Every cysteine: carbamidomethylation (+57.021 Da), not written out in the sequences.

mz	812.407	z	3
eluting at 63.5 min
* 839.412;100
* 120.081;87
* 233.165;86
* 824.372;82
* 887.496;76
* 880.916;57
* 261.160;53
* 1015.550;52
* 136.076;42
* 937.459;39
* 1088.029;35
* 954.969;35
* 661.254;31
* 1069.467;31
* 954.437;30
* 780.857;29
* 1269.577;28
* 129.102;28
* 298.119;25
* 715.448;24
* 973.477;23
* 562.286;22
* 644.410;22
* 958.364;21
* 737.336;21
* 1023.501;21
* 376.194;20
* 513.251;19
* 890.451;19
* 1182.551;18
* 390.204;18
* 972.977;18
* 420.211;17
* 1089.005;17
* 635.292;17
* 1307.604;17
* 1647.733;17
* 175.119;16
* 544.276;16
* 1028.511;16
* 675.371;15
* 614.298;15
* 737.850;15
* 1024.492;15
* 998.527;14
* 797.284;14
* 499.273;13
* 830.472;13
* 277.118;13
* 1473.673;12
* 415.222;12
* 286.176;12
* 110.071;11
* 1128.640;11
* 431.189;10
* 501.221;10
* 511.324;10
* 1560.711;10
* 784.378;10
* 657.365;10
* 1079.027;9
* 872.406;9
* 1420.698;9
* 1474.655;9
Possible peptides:
1. LFETALLSSGFSLDDPQTHSNR [fairly high]
Mods: none | Chemical formula: C106H163N29O37 | Matched intensity: 64% | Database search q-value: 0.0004 | Cleavage: one end was not made by the enzyme
Assigned peaks: 110.07: imm H, 120.08: imm F, 175.12: y1+, 233.17: a2+, 261.16: b2+, 277.12: FE internal, 286.18: TAL internal, 376.19: y3+, 390.20: b3+, 415.22: ETAL internal, 420.21: y7++, 513.25: y4+, 544.28: b5-H2O+, 562.29: b5+, 614.30: y5+, 635.29: y11++, 657.37: b6-H2O+, 675.37: b6+, 737.34: y13++, 780.86: y14++, 824.37: y15++, 839.41: y7+, 872.41: y16-NH3++, 880.92: y16++, 937.46: y17++, 954.44: y8+, 972.98: y18++, 973.48: y18++ M+1, 1023.50: y19++, 1069.47: y9+, 1079.03: y20-H2O++, 1088.03: y20++, 1182.55: y10+, 1269.58: y11+, 1473.67: y13+, 1560.71: y14+, 1647.73: y15+

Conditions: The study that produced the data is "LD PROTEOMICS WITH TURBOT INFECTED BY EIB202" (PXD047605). This sample is of Scophthalmus maximus origin. Experimental condition: material: liver lipid droplets; time: 48 hours post-injection; treatment: PBS injection (control). Enzyme used for proteolysis: trypsin. Instrument = Q Exactive HF; fragmentation = HCD.